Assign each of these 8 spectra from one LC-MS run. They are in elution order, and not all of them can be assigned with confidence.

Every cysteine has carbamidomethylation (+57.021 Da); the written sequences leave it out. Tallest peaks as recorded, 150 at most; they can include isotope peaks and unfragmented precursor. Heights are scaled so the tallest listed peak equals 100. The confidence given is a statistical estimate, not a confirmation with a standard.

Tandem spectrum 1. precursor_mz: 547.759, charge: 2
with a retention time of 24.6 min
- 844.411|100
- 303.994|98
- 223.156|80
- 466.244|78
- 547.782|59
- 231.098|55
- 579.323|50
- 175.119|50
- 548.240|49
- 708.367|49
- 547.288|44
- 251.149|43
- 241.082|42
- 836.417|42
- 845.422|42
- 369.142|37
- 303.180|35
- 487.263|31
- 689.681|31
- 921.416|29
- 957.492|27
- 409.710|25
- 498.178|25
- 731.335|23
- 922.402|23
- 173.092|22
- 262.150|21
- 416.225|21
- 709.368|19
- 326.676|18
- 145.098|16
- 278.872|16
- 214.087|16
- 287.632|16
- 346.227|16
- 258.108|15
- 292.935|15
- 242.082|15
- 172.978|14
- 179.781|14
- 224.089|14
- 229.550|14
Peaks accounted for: 175.119 is y1, 231.098 is a2, 241.082 is b2-18, 303.180 is y2, 369.142 is b3-18, 409.710 is y6-18^2+, 466.244 is y3, 498.178 is b4-18, 579.323 is y4, 708.367 is y5, 709.368 is y5 isotope, 836.417 is y6
Hits:
1) EEQELYQR 0.99
Theoretical neutral mass: 1093.5040 Da; Source protein: Unconventional myosin-VI (myo6b, A0A8M1N1X8); Residues: 494-501; Organism: Danio rerio

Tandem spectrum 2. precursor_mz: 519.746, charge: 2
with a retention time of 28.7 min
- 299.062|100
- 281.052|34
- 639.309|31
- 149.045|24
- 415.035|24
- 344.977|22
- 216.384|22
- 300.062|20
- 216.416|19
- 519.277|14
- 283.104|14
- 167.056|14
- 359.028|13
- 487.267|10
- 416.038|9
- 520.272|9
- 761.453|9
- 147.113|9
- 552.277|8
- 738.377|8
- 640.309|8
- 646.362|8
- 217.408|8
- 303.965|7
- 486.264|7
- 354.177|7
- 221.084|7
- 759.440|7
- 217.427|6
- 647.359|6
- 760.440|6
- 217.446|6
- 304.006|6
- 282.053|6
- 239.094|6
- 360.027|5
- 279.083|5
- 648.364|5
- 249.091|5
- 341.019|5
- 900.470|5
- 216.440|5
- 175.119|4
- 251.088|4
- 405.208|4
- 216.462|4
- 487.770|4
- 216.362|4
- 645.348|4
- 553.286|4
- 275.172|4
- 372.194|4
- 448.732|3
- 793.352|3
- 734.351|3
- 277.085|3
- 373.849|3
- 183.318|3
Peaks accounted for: 175.119 is y1, 283.104 is b3-18, 405.208 is y3, 552.277 is y4, 639.309 is y5, 640.309 is y5 isotope, 738.377 is y6
Hits:
1) EGNVSFTER 0.90
Theoretical neutral mass: 1037.4778 Da; Source protein: Transport and Golgi organization protein 2 homolog isoform X1 (tango2, A0A8M2BJ62); Residues: 245-253; Organism: Danio rerio

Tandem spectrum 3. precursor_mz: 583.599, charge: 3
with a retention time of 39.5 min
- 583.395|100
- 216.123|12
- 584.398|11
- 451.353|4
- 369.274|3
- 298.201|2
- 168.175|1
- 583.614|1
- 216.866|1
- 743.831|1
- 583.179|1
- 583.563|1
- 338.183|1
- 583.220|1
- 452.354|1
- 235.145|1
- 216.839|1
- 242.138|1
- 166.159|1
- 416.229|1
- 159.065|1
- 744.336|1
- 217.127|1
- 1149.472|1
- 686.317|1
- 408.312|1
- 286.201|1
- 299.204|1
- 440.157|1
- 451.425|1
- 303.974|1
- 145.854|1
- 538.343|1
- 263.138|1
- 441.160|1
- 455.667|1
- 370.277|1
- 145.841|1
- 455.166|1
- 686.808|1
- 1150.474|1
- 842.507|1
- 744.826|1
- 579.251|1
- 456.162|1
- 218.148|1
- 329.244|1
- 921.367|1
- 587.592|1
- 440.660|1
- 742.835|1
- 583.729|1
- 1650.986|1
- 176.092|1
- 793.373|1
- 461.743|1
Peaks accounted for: 235.145 is a2, 263.138 is b2, 338.183 is y2, 686.317 is y11^2+, 743.831 is y12^2+, 744.336 is y12^2+ isotope, 793.373 is y13^2+
Hits:
1) YVDGDREGYQIDYR 0.60

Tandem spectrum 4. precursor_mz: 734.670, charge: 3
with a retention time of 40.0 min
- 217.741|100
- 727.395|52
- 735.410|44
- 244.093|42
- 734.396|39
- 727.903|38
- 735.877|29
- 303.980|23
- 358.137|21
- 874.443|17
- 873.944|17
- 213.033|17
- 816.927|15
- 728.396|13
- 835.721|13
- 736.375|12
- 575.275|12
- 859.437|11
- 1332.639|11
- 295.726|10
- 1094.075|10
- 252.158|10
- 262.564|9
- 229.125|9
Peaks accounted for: -
Hits: no confident match

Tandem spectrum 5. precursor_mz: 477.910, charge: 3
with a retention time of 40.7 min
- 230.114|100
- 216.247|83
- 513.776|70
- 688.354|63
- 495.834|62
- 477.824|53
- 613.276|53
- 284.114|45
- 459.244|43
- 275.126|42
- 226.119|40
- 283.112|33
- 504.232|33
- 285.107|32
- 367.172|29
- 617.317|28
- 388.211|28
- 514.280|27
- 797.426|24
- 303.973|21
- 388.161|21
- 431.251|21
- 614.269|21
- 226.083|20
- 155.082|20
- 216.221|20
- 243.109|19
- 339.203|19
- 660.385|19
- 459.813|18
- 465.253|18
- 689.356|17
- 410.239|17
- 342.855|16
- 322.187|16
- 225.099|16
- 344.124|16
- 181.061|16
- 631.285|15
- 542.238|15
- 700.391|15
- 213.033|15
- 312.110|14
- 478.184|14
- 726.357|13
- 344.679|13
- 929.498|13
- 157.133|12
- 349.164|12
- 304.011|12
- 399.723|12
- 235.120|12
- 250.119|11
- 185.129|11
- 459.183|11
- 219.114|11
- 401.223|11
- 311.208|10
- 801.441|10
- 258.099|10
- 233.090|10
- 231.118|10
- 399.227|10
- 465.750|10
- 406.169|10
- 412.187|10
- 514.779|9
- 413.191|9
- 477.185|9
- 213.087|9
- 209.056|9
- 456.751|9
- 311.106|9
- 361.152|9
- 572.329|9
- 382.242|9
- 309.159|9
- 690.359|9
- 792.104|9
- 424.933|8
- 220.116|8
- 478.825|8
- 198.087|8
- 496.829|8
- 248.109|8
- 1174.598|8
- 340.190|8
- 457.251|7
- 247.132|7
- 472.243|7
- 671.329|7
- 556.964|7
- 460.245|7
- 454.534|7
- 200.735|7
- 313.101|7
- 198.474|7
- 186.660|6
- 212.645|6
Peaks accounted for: -
Hits: unidentified

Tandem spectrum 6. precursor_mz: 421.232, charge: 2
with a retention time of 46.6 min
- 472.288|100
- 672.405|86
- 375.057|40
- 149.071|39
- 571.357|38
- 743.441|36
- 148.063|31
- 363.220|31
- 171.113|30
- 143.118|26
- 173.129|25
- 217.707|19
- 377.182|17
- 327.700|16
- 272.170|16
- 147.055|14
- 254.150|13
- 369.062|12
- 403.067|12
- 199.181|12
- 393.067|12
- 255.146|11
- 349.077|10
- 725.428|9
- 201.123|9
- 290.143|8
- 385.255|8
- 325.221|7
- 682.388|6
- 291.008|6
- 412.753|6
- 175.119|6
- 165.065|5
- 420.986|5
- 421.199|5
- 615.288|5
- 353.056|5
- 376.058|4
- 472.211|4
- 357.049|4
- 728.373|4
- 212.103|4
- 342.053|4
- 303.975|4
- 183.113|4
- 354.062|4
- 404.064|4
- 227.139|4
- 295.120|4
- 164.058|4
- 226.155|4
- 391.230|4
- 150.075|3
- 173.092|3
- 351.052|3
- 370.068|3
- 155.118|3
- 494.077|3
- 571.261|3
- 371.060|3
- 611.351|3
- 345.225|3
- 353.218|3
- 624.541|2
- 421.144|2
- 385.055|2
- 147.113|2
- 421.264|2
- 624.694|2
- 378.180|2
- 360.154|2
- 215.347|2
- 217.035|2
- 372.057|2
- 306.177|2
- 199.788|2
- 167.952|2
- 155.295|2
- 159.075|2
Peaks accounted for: -
Hits: no peptide assigned
Several fragments fit a peptide of similar m/z: VATVSLPR (2+), giving 171.113 is b2, 175.119 is y1, 272.170 is y2, 385.255 is y3, 472.288 is y4, 571.357 is y5, 672.405 is y6, 743.441 is y7

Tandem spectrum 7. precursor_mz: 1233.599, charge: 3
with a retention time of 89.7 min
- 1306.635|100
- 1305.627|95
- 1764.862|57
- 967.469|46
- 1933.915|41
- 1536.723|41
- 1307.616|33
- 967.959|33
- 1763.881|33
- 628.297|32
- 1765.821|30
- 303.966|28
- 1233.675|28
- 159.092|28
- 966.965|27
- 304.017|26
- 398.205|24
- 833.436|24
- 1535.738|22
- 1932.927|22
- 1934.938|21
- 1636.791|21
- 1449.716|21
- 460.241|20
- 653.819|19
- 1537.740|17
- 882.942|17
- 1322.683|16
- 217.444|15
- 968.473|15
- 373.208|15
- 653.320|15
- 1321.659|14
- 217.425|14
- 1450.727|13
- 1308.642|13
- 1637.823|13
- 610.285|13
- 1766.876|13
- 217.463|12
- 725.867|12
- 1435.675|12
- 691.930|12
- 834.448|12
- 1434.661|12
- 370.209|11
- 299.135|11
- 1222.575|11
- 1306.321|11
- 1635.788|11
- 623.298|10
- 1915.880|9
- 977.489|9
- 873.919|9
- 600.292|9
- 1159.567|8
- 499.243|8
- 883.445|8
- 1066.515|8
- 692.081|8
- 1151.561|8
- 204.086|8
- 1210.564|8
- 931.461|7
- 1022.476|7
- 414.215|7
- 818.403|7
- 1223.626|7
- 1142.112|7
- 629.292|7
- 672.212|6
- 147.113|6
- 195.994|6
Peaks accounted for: -
Hits: unknown

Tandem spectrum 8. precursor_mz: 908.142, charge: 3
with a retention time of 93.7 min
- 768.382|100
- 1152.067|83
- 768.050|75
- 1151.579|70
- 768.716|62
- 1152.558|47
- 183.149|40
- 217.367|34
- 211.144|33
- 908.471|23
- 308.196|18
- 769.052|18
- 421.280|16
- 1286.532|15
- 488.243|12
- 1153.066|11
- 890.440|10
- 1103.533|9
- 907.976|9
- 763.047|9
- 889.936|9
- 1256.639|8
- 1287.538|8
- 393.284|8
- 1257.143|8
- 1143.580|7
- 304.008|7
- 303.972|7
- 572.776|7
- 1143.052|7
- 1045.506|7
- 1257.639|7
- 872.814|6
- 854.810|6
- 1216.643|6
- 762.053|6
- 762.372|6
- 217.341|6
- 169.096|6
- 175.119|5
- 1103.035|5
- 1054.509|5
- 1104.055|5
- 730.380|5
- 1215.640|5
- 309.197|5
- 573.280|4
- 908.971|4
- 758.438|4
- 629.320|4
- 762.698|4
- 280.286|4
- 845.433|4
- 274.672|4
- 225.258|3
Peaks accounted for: -
Hits: none found

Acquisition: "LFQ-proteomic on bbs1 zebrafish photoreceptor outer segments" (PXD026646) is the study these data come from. Organism: Danio rerio. Experimental condition: material: photoreceptor outer segments (retina); genotype: wild type sibling; time: adult, 5 months; extract: sucrose gradient enriched outer segments. The protease used was trypsin. The instrument was Q Exactive HF, and the fragmentation method was HCD.